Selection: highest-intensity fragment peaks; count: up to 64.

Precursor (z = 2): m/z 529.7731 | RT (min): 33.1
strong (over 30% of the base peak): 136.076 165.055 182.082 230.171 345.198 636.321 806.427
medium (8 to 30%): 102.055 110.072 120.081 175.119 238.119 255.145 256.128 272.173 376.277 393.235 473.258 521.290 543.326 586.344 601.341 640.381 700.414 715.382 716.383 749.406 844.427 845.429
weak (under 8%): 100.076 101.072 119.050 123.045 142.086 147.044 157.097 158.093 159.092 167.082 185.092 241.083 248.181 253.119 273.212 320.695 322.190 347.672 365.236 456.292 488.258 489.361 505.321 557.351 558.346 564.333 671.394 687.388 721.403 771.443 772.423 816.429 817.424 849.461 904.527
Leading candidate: [TMT6plex]-YQDLGAY
Estimated confidence: near certain, 98%
Elemental formula: C46[13C]4H72N9[15N]O15
Precursor error: +3.1 ppm
Share of listed intensity explained: 38%
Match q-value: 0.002
Observed mass: 1057.532 Da
Order not shown by the fragments: none
Fragment annotation: Imm-Q = 101.07; Imm-Y = 136.08; y1 = 182.08; whole tag = 230.17; y2 = 253.12; a1 = 365.24; b1 = 393.24; b2 = 521.29; b3 = 636.32; b4 = 749.41; b5 = 806.43

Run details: In terms of species, the sample is from Homo sapiens. Recorded for this sample: run type: fraction series; material: synovial tissue; mixed groups: rheumatoid arthritis pools and osteoarthritis pools; extract: high pH reversed-phase peptide fraction. The proteins underwent trypsin digestion. Spectra were recorded on Q Exactive using HCD fragmentation.